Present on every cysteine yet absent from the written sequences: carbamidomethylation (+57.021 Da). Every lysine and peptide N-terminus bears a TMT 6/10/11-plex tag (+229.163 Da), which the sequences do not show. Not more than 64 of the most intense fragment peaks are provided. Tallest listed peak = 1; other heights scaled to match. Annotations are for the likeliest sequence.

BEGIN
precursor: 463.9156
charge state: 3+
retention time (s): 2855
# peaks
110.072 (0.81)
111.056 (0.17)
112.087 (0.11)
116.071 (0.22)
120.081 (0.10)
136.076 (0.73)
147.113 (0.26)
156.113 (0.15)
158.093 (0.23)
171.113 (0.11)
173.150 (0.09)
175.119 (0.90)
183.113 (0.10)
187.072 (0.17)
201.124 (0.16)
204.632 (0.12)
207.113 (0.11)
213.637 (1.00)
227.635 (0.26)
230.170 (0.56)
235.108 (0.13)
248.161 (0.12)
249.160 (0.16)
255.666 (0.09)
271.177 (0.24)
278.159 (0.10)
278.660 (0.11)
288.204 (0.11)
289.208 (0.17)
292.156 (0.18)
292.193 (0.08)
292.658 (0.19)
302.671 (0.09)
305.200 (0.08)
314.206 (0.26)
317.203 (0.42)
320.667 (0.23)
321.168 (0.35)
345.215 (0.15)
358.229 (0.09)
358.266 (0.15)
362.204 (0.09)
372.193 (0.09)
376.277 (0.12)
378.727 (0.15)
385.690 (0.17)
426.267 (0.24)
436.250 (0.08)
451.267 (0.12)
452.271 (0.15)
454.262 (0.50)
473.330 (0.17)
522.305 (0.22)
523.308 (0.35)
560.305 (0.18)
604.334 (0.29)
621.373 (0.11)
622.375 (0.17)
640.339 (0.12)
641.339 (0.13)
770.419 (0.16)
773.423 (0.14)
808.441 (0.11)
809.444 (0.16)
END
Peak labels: imm(H) = 110.07, imm(R-NH3) = 112.09, imm(Y) = 136.08, y1-NH3 = 158.09, VA internal = 171.11, y1 = 175.12, EG internal = 187.07, AY-CO internal = 207.11, b2++ = 227.64, tag ion = 230.17, AY internal = 235.11, y2-NH3 = 271.18, y2 = 288.20, a1 = 289.21, b3++ = 292.16, b1 = 317.20, b4++ = 320.67, a2 = 426.27, b2-H2O = 436.25, y3 = 451.27, b2 = 454.26, y4 = 522.31, y5 = 621.37
Top hit: SHEGEVAYIR, probability 99%
Elemental formula: C58[13C]4H97N16[15N]O19 | Monoisotopic mass: 1388.7251 Da | Share of listed intensity explained: 48% | Cleavages seen: 9 of 9 | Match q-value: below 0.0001 | Protein: LD40489p (SF2, Q9V3W7) | Position in protein: 176-185 | Observed mass: 1388.725 Da

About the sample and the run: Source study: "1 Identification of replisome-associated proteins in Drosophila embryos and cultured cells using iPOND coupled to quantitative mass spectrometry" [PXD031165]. Sampled organism(s): Drosophila melanogaster. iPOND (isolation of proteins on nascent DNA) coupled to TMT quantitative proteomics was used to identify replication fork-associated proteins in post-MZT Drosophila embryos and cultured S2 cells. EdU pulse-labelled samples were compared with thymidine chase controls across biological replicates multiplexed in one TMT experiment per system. The sample: extract: iPOND streptavidin pull-down of EdU-labelled nascent chromatin; multiplexed conditions: EdU pulse and thymidine chase replicates. The peptides result from digestion with trypsin. Frag. method: HCD.